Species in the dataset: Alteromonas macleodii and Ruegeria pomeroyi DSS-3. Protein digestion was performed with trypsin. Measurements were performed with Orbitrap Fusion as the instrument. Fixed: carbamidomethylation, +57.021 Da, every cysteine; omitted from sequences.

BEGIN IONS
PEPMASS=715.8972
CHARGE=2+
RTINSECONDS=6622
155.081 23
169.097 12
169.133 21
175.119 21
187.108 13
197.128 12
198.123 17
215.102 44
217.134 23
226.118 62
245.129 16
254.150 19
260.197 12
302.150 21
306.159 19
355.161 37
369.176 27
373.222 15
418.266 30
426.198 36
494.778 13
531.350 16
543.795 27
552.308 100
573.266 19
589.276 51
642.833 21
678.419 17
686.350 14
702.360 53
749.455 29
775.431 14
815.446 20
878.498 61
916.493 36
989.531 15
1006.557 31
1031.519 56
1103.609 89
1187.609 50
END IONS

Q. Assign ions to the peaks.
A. 260.20: y2 | 418.27: y4 | 531.35: y5 | 678.42: y6 | 749.46: y7 | 878.50: y8 | 1006.56: y9 | 1103.61: y10 | 552.31: y10(2+) | 215.10: b2 | 989.53: y9-NH3 | 494.78: y9-H2O(2+) | 543.80: y10-NH3(2+) | 187.11: a2 | 198.12: PQ-CO internal | 226.12: PQ internal | 355.16: PQE internal | 426.20: PQEA internal | 573.27: PQEAF internal | 686.35: PQEAFI internal

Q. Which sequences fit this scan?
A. VDIPQEAFISALK [0.99]
Likely interfering peptide: FPGVDTILGPEMR (2+, m/z 716.37): 175.12: y1 | 245.13: b2 | 302.15: b3 | 306.16: y2 | 589.28: y5 | 702.36: y6 | 815.45: y7 | 916.49: y8 | 1031.52: y9 | 1187.61: y11